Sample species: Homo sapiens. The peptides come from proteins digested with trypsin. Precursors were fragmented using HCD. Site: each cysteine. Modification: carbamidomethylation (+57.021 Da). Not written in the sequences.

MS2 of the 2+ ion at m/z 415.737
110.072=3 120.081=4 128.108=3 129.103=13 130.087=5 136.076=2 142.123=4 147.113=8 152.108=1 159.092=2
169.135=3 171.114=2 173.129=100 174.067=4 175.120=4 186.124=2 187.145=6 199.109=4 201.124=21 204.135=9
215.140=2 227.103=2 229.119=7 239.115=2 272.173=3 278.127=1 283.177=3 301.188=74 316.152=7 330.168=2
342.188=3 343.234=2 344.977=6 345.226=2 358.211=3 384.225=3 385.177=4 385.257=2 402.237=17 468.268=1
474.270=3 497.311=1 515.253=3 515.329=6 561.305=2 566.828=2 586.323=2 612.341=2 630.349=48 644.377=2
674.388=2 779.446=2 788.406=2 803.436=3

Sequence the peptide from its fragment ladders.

For precursor m/z 415.737 and charge 2+: neutral mass 829.459 Da.

y-ion ladder, read starting at the C-terminus, from H2O plus a proton (19.018):
y1 147.113: +128.095 = K
y2 204.135: +57.022 = G
y3 301.188: +97.053 = P
y4 402.237: +101.049 = T
y6 630.349: +228.112 = possibly D + L/I, or E + V, or M + P
From the last y ion up to MH+: 200.12 = possibly L/I + S, or T + V

Beginning at a proton (1.007), read the b ions from the N-terminus:
b2 201.124: +200.117 = possibly L/I + S, or T + V
b3 316.152: +115.028 = D

Joining the ladders at b 316.152 and y 402.237: 113.09 = L/I

The steps fix <gap 200.117>DLTPGK, where a mass stands for residues that they leave open. I and L are not distinguished.

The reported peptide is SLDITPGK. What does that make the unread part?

200.117 = SL (calculated 200.116)
Total: 829.455 Da calculated, 829.459 Da from the precursor.

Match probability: 99%
Annotation:
y1-H2O 129.10
y1-NH3 130.09
y1 147.11
TP-CO internal 171.11
a2 173.13
y2-H2O 186.12
IT-CO internal 187.15
TP internal 199.11
b2 201.12
y2 204.14
IT internal 215.14
LD internal 229.12
y3-H2O 283.18
y3 301.19
b3 316.15
DIT internal 330.17
y4-H2O 384.23
y4 402.24
y5-H2O 497.31
y6-H2O 612.34
y6 630.35